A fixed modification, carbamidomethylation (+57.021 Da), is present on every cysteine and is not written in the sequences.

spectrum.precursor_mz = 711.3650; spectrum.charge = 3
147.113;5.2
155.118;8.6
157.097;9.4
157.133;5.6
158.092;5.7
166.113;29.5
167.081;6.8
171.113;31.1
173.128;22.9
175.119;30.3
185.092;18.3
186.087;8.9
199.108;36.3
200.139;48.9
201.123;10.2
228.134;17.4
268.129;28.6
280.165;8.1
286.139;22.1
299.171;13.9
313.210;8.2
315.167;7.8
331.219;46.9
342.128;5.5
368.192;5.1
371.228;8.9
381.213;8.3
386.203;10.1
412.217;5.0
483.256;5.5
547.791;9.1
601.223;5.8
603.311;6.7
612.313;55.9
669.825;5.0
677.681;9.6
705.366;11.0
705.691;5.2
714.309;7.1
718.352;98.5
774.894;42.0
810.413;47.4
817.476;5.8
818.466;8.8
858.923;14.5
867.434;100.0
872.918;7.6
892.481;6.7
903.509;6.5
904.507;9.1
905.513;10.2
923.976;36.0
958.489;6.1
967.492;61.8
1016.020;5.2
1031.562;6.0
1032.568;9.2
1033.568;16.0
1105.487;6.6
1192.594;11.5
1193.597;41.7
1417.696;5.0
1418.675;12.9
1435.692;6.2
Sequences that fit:
1. TPSINALPDECVIYIDRR: near certain, 99%
Mods: only the fixed ones
Monoisotopic mass: 2131.0732 Da
Precursor mass error: -0.0 ppm
Share of listed intensity explained: 84%
Bonds covered: 13 of 17
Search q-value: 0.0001
Order not fixed by the main ion series: C11-Y14, I15-D16
Annotated peaks:
157.10,internal PS-CO
158.09,y1-NH3
166.11,y2++
167.08,internal PS-H2O
171.11,a2
173.13,internal SI-CO
175.12,y1
185.09,internal PS
186.09,internal NA
199.11,b2
200.14,internal IN-CO
201.12,internal SI
228.13,internal IN
268.13,b3-H2O
280.17,y4++
286.14,b3
299.17,internal INA
313.21,y2-H2O
315.17,internal SIN
331.22,y2
342.13,internal PDE
381.21,b4-H2O
386.20,internal SINA
412.22,internal PSIN
483.26,internal PSINA
547.79,y8++
603.31,y9-H2O++
612.31,y9++
669.83,y10++
677.68,y17+++
705.37,precursor-H2O+++
705.69,precursor-NH3+++
714.31,internal PDECVI
718.35,y11++
774.89,y12++
810.41,y13++
858.92,y14-NH3++
867.43,y14++
923.98,y15++
958.49,y16-H2O++
967.49,y16++
1016.02,y17++
1417.70,y11-H2O
1418.68,y11-NH3
1435.69,y11

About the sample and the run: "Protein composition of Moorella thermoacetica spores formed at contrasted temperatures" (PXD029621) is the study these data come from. Derived from Moorella thermoacetica ATCC 39073. Sample conditions: strain: ATCC 39073; material: spores; treatment: sporulation at 55 °C; medium: meat liver agar; extract: total spore protein extract. Peptides were generated by digestion with trypsin. MS2 spectra: HCD, acquired on Exactive Plus.